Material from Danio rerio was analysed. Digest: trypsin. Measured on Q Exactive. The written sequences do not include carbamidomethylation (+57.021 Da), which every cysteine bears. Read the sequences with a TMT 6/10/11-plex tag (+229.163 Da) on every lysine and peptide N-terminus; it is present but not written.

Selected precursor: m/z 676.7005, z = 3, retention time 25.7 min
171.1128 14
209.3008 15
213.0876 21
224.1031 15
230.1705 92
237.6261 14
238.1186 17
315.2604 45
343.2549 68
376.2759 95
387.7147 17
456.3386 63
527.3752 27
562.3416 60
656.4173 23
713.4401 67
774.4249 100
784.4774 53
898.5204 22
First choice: IIAEGANGPTTPDADK
Probability: 99%
Modified residues: only the fixed ones; Calculated monoisotopic mass: 2027.0941 Da; Error: -7.1 ppm; Explained intensity: 91%; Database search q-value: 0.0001; Protein match: glutamate dehydrogenase [NAD(P)(+)] (glud1b, Q6P3L9); Residues: 384-399; Species: Danio rerio; Observed mass: 2027.080 Da; Residues the ladder does not order: G8-T11, P12-D13, A14-D15
Annotation: int. PD at 213.0876 | whole tag at 230.1705 | a1 at 315.2604 | b1 at 343.2549 | y1 at 376.2759 | y5(2+) at 387.7147 | b2 at 456.3386 | b3 at 527.3752 | y3 at 562.3416 | b4 at 656.4173 | b5 at 713.4401 | y5 at 774.4249 | b6 at 784.4774 | b7 at 898.5204